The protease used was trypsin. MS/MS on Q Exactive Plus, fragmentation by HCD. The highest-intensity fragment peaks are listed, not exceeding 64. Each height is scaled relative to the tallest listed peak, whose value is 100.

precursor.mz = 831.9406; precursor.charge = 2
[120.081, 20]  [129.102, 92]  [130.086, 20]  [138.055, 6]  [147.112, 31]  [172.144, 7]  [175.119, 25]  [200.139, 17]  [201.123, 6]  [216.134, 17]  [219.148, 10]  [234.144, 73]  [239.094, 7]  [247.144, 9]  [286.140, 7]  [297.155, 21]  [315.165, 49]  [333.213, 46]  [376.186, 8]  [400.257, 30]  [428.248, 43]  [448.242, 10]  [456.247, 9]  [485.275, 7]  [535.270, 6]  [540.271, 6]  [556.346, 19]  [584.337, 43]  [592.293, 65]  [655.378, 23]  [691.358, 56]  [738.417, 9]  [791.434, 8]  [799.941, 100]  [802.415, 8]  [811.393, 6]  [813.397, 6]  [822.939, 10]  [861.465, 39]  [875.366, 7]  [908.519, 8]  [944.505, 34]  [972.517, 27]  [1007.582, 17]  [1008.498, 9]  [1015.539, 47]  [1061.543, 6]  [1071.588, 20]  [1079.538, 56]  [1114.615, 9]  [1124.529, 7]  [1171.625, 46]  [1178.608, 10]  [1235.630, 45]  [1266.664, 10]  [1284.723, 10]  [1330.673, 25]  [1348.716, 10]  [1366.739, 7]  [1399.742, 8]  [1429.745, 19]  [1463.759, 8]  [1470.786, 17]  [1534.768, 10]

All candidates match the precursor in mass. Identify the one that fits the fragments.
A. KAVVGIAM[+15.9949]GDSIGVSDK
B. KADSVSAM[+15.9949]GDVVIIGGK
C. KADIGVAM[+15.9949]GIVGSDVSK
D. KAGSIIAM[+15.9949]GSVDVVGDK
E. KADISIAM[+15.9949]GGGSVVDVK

C, peptide KADIGVAM[+15.9949]GIVGSDVSK. b and y ion matches: 5 for A, 6 for B, 27 for C, 4 for D and 8 for E.

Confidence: very strong
Fragment ions: {"799.941": "prec-CH4SO++", "129.102": "y_1-H2O", "234.144": "y_2", "592.293": "y_6", "691.358": "y_7", "1079.538": "y_11", "315.165": "b_3", "1015.539": "y_11-CH4SO", "333.213": "y_3", "1171.625": "y_13-CH4SO", "1235.630": "y_13", "584.337": "b_6", "428.248": "b_4", "861.465": "y_9", "944.505": "y_10-CH4SO", "147.112": "y_1", "400.257": "a_4", "972.517": "b_10", "1330.673": "b_14", "655.378": "b_7", "297.155": "b_3-H2O", "130.086": "y_1-NH3", "1071.588": "b_11", "556.346": "a_6", "1429.745": "b_15", "216.134": "y_2-H2O", "1007.582": "b_11-CH4SO", "1470.786": "y_16-CH4SO", "200.139": "b_2", "822.939": "prec-H2O++", "448.242": "y_4", "1178.608": "y_12", "1348.716": "y_14", "1266.664": "b_14-CH4SO", "1534.768": "y_16", "1008.498": "y_10", "738.417": "b_8-CH4SO", "1114.615": "y_12-CH4SO", "802.415": "b_8", "1463.759": "y_15", "1399.742": "y_15-CH4SO", "908.519": "b_10-CH4SO", "286.140": "int DIG", "172.144": "a_2", "485.275": "b_5", "535.270": "y_5", "540.271": "y_11++", "1061.543": "y_11-H2O"}